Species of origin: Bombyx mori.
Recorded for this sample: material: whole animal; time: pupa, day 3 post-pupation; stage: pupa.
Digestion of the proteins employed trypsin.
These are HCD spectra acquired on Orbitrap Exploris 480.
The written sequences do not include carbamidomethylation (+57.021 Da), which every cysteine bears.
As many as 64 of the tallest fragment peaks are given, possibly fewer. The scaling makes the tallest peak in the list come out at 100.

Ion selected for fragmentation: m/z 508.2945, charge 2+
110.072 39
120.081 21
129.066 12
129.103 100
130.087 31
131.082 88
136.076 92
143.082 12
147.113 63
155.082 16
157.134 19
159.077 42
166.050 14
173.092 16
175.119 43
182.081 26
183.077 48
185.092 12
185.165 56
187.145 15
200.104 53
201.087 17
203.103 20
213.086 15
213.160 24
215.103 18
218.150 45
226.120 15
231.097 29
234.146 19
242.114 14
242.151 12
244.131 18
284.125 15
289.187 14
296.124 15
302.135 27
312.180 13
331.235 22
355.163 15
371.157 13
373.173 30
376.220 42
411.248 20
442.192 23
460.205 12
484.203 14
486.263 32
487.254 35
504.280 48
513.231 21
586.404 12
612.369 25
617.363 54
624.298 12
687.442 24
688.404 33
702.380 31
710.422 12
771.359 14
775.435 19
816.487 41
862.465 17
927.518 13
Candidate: AQETAAIIAK
Confidence in the match: very high
Could also be: nothing close
Elemental formula: C44H78N12O15 | Calculated mass: 1014.5710 Da | Precursor error: +3.4 ppm | Intensity explained: 31% | Backbone bonds with an ion: 5 of 9 | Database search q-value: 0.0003
Annotated peaks:
* 129.10 = y1-H2O+
* 130.09 = y1-NH3+
* 147.11 = y1+
* 183.08 = b2-NH3+
* 200.10 = b2+
* 218.15 = y2+
* 226.12 = int TAA-H2O
* 244.13 = int TAA
* 284.13 = int ETA-H2O
* 302.14 = int ETA
* 331.24 = y3+
* 373.17 = int ETAA
* 484.20 = b5-NH3+
* 687.44 = y7+
* 816.49 = y8+
* 927.52 = y9-NH3+